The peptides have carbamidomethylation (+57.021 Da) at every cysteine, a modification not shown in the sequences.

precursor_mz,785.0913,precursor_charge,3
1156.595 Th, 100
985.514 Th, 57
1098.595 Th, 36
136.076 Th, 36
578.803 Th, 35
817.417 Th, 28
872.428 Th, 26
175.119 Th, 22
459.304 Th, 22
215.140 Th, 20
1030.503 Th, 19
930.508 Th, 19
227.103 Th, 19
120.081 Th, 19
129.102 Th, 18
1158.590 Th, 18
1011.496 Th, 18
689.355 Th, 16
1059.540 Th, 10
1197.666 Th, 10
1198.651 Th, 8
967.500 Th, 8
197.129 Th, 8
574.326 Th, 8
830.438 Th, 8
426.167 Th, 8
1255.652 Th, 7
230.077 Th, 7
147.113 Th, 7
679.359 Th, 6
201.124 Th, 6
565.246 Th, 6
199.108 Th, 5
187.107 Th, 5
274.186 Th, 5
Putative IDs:
#1 SFTIHTGAGLIVPEIQDDGKVR | 0.99
PTMs: none | Monoisotopic mass: 2352.2438 Da | Intensity explained: 74% | Source protein: diaminopimelate epimerase (A0A3Q7HXP3) | Location: 174-195 | Measured neutral mass: 2352.252 Da | Order taken from the database: S1-G9, G19-K20
Annotated peaks:
175.119	y_1 +R
274.186	y_2 +V
459.304	y_4 +GK
574.326	y_5 +D
689.355	y_6 +D
817.417	y_7 +Q
930.508	y_8 +I
1059.540	y_9 +E
1156.595	y_10 +P
578.803	y_10(2+)
1255.652	y_11 +V
872.428	b_9
985.514	b_10 +L
1098.595	b_11 +I
1197.666	b_12 +V
967.500	b_10-H2O
197.129	int VP
199.108	int PE-CO
215.140	int TI
227.103	int PE
120.081	immonium F

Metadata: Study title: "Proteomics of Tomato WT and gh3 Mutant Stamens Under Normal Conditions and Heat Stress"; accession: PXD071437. The sample material stems from Solanum lycopersicum. Sample details: strain: Micro-Tom; material: stamens from 10 mm floral buds. Digestion protease: trypsin. Instrument of acquisition: Q Exactive.